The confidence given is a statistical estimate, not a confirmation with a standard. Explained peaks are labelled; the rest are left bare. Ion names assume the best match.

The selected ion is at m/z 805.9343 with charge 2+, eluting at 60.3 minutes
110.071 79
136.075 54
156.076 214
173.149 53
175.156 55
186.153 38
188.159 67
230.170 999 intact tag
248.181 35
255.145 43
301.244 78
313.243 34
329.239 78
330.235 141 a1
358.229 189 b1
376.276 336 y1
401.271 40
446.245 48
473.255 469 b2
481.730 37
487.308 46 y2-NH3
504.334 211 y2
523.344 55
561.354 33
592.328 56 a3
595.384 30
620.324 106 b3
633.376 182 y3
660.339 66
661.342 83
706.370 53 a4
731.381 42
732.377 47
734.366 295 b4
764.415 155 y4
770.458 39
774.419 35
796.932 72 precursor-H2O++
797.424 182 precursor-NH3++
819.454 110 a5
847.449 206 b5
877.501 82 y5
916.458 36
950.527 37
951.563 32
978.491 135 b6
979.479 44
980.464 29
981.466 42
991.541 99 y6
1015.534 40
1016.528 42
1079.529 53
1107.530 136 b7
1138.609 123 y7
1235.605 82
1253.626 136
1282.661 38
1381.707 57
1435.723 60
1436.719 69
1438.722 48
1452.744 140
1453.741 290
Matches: {"[TMT6plex]-QDFNLMEQK[TMT6plex]": 0.99}
Modified residues: a TMT 6/10/11-plex tag on the N-terminus and a TMT 6/10/11-plex tag on K9
Formula: C65[13C]8H117N15[15N]2O21S
Precursor mass error: +0.0 ppm
Matched intensity: 62%
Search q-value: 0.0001
Observed mass: 1609.854 Da

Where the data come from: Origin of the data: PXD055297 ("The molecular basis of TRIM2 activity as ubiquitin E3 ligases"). Species listed for the study: Homo sapiens and Mus musculus. The proteins underwent trypsin digestion. Precursors were fragmented using HCD.